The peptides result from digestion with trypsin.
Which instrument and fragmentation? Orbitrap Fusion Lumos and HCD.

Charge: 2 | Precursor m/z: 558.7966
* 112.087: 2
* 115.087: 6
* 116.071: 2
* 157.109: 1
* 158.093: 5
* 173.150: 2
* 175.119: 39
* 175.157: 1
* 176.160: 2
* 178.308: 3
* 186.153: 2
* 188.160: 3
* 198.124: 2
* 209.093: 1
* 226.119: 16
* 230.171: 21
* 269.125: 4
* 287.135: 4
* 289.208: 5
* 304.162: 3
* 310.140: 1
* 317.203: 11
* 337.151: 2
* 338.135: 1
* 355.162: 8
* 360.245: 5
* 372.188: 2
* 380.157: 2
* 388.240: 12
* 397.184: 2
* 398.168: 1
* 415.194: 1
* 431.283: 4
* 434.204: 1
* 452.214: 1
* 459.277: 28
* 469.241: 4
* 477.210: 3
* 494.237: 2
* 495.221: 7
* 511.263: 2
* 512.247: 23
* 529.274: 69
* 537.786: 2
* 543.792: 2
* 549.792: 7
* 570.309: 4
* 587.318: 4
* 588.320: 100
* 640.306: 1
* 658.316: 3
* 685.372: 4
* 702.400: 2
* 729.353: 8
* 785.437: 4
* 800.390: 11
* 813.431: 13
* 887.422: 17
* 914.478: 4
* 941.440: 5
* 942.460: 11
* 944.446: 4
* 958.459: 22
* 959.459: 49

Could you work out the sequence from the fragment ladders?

Charge 2+ and m/z 558.7966 put the neutral mass of the precursor at 1115.579 Da.

y ions in order from the C-terminus, measured from water plus a proton (19.018):
y1 175.119: +156.101 = R
y2 304.162: +129.043 = E
y4 529.274: +225.112 = a gap that could be P + Q
y5 658.316: +129.042 = E
y6 729.353: +71.037 = A
y7 800.390: +71.037 = A
Step from the last y ion to MH+: 316.20 = S with the terminal +229.16

b series (read from the N-terminus; start 1.007, a proton):
b1 317.203: +316.196 = S with the terminal +229.16
b2 388.240: +71.037 = A
b3 459.277: +71.037 = A
b4 588.320: +129.043 = E
b5 685.372: +97.052 = P
b6 813.431: +128.059 = Q
Interval from the last b ion to the full peptide (MH+ less H2O): 285.14 = a gap that could be E + R, or V + W

The matching sequence is [TMT6plex]-SAAEPQER, which has a calculated mass of 1115.577 Da.

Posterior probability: 0.99
Ion assignments: 588.320 (b4) | 529.274 (y4) | 175.119 (y1) | 459.277 (b3) | 512.247 (y4-NH3) | 230.171 (whole tag) | 226.119 (internal PQ) | 813.431 (b6) | 388.240 (b2) | 317.203 (b1) | 800.390 (y7) | 729.353 (y6) | 355.162 (internal EPQ) | 549.792 (parent-H2O 2+) | 158.093 (y1-NH3) | 360.245 (a2) | 289.208 (a1) | 785.437 (a6) | 287.135 (y2-NH3) | 685.372 (b5) | 431.283 (a3) | 570.309 (b4-H2O) | 304.162 (y2) | 658.316 (y5) | 112.087 (imm. R-NH3) | 337.151 (internal EPQ-H2O) | 198.124 (internal PQ-CO) | 511.263 (y4-H2O) | 415.194 (y3-NH3) | 640.306 (y5-H2O) | 157.109 (y1-H2O)